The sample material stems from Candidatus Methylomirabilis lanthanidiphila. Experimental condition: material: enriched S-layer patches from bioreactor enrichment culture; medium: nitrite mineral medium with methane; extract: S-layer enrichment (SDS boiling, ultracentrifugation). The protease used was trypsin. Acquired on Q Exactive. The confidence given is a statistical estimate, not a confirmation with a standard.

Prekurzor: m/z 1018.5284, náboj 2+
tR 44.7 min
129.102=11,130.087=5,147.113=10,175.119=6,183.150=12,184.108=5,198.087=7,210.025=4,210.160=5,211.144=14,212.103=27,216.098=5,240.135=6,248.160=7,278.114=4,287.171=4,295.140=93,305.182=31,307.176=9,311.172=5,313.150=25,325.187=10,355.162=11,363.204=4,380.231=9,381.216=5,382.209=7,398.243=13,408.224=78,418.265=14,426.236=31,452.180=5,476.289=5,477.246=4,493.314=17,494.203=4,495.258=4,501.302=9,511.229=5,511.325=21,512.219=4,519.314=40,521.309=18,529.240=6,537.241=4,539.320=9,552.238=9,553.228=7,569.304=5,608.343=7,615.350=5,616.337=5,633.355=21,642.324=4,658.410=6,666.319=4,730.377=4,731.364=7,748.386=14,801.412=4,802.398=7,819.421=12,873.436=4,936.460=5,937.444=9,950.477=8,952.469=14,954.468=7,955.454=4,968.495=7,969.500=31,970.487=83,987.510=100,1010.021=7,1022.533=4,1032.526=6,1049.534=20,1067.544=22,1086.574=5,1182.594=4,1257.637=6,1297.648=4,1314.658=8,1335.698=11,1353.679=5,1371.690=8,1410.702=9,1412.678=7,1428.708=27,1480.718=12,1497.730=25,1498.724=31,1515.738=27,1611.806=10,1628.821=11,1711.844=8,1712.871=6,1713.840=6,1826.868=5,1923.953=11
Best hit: LPNTLS(-18.01)GGGGNVPAADNTLGTK
Match confidence: highly likely
Calculated mass: 2035.0334 Da; Matched intensity: 79%; Bond coverage: 18 of 21; Neutral mass: 2035.042 Da; Residues whose order the peaks leave open: L1-P2, G10-N11, P13-A14
Marked peaks: 129.10: y1-H2O, 130.09: y1-NH3, 147.11: y1, 183.15: a2, 184.11: int. PN-CO, 198.09: int. NT-H2O, 211.14: b2, 212.10: int. PN, 216.10: int. NT, 240.14: int. LS(-18.01)G, 248.16: y2, 287.17: y3-H2O, 295.14: int. PNT-H2O, 305.18: y3, 307.18: b3-H2O, 311.17: int. NVP, 313.15: int. PNT, 325.19: b3, 355.16: int. PAAD, 382.21: int. NVPA, 398.24: a4, 408.22: b4-H2O, 418.27: y4, 426.24: b4, 495.26: int. PNTLS(-18.01), 501.30: y5-H2O, 511.33: a5, 519.31: y5, 521.31: b5-H2O, 539.32: b5, 608.34: b6, 615.35: y6-H2O, 616.34: y6-NH3, 633.36: y6, 730.38: y7-H2O, 731.36: y7-NH3, 748.39: y7, 801.41: y8-H2O, 802.40: y8-NH3, 819.42: y8, 873.44: y9-NH3, 950.48: b11, 969.50: y10-H2O, 970.49: y10-NH3, 987.51: y10, 1010.02: p-NH3++, 1032.53: b12-NH3, 1049.53: b12, 1086.57: y11, 1182.59: y12-H2O, 1257.64: y13, 1297.65: y14-NH3, 1314.66: y14, 1353.68: y15-H2O, 1371.69: y15, 1410.70: y16-H2O, 1428.71: y16, 1480.72: y17-NH3, 1497.73: y17, 1498.72: y17 M+1, 1711.84: y19, 1713.84: b19-H2O